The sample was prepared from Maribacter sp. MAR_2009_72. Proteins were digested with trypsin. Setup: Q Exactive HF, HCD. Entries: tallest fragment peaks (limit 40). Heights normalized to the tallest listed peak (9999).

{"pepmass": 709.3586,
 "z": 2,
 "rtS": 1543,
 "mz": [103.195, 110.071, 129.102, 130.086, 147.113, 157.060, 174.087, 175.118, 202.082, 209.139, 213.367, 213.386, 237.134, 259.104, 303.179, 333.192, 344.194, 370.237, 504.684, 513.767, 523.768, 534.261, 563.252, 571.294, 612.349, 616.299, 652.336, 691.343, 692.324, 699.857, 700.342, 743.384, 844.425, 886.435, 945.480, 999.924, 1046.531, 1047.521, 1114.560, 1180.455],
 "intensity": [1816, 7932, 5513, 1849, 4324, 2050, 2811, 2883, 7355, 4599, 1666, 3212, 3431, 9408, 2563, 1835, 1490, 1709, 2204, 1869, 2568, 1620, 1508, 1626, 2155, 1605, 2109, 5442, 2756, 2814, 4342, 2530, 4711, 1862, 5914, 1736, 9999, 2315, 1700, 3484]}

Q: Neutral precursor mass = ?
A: Applying (m/z − 1.00728) × 2 yields 1416.703 Da.

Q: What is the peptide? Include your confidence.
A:
- NSGLTTTMSHQLK [confident]

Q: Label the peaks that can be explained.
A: 147.113 [y1]; 612.349 [y5]; 743.384 [y6]; 844.425 [y7]; 945.480 [y8]; 1046.531 [y9]; 523.768 [y9 2+]; 652.336 [y12 2+]; 202.082 [b2]; 259.104 [b3]; 129.102 [y1-H2O]; 130.086 [y1-NH3]; 174.087 [a2]; 110.071 [imm H]

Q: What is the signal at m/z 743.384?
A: You are looking at y6 at m/z 743.384, which corresponds to the last 6 residues (MSHQLK), charge 1+.